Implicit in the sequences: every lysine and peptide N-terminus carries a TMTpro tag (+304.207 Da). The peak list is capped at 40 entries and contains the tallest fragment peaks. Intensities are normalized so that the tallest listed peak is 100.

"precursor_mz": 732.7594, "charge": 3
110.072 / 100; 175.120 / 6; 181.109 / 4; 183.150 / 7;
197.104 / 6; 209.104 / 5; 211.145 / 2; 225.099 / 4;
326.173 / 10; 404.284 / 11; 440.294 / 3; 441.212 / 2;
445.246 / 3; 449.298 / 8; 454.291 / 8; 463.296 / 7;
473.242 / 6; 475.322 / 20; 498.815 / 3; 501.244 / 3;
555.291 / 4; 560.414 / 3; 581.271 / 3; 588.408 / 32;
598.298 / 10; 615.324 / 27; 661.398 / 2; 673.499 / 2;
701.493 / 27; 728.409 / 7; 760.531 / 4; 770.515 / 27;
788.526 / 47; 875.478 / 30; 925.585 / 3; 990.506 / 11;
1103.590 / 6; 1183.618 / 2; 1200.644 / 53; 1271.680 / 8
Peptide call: VALLSHAPLDFLPNTQR [0.99]
Monoisotopic mass: 2195.2387 Da
Mass error: +8.0 ppm
Intensity explained: 96%
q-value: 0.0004
Protein: Collagen alpha-6(VI) chain (Col6a6, Q8C6K9)
Residues: 2009-2025
Protein's organism: Mus musculus
Assigned peaks:
y1	175.120
y5	615.324
y6	728.409
y7	875.478
y8	990.506
y9	1103.590
y10	1200.644
y11	1271.680
b1	404.284
b2	475.322
b3	588.408
b4	701.493
b5	788.526
b6	925.585
b6++	463.296
b7++	498.815
b10++	661.398
y4-NH3	501.244
y5-NH3	598.298
y10-NH3	1183.618
b5-H2O	770.515
b6-H2O++	454.291
a3	560.414
a4	673.499
a5	760.531
HA-CO internal	181.109
PL-CO internal	183.150
SH-CO internal	197.104
HA internal	209.104
PL internal	211.145
SH internal	225.099
PLD internal	326.173
PNTQ internal	441.212
PLDF internal	473.242
Imm-H	110.072

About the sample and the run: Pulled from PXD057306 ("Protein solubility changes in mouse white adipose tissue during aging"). Species: Mus musculus. The study examines how protein solubility (the insoluble proteome) changes in mouse white adipose tissue with aging. Soluble and insoluble tissue fractions were labeled with 18-plex TMT, pooled into one mix, and analyzed as a series of basic pH reverse phase fractions. Sample conditions: run type: fraction series; material: white adipose tissue; fraction: basic pH reverse phase fraction 12. The peptides come from proteins digested with trypsin. Peptides were fragmented with HCD and the spectra were recorded on Q Exactive HF.